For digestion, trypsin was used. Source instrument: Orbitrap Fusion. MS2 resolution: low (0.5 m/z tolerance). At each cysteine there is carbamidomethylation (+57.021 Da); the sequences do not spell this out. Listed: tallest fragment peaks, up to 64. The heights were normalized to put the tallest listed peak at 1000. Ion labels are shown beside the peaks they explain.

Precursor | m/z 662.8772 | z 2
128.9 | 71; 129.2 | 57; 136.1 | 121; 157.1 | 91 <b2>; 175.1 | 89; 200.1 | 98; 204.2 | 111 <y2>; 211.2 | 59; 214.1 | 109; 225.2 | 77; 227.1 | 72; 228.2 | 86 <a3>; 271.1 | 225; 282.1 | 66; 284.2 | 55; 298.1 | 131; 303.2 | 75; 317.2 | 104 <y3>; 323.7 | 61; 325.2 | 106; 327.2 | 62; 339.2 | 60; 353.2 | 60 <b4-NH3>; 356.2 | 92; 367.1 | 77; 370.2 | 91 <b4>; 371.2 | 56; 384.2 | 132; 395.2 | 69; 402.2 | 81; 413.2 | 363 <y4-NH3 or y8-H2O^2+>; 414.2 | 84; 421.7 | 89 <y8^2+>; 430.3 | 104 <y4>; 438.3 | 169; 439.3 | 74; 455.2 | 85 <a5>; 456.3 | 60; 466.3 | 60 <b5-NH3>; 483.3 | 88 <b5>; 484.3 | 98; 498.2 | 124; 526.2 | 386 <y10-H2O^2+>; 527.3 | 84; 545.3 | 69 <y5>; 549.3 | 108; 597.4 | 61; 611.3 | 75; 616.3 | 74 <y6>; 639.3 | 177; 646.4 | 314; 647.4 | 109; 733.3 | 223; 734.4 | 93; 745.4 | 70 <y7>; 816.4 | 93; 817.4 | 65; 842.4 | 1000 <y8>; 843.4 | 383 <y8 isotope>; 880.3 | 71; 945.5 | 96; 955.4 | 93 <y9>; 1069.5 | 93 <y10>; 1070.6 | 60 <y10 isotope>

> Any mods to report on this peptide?
Negative.

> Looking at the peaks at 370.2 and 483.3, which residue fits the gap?
The difference is 113.1, which corresponds to leucine or isoleucine (L/I), residue mass 113.1.

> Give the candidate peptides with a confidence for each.
VGVNLPEADIIGK
Confidence: 0.99

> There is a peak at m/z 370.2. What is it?
That peak, m/z 370.2, is b4: the first 4 residues (VGVN), charge 1+.

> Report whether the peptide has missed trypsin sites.
None present.

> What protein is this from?
Haloacid dehalogenase-like hydrolase (Tery_2614, Q111L5), residues 165 to 177.

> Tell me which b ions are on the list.
b2, b4 and b5.